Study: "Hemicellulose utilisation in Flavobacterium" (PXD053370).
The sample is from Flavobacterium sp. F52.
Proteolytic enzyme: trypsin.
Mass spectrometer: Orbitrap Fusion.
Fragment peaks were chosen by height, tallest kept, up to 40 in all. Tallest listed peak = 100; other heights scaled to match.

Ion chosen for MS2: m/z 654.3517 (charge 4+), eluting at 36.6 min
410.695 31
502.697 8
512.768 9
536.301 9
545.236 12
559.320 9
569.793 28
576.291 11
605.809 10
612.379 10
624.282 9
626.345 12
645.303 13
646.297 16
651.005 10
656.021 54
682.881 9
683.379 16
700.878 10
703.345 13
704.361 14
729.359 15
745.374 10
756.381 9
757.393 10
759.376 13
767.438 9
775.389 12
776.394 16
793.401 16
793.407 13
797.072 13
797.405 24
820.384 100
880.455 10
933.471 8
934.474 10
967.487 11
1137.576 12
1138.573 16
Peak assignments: 820.384 -> y7 | 410.695 -> y7++ | 1138.573 -> y10 iso1 | 1137.576 -> y10 | 545.236 -> int. PGDM[Oxidation]K | 934.474 -> y8 iso1 | 682.881 -> b13++ | 933.471 -> y8
Likeliest peptide: IILTRPAVEAGENLGFLPGDM[Oxidation]KEK
Chance of being right: 60%
Alternatives: none of these (40%)
Measured neutral mass: 2613.378 Da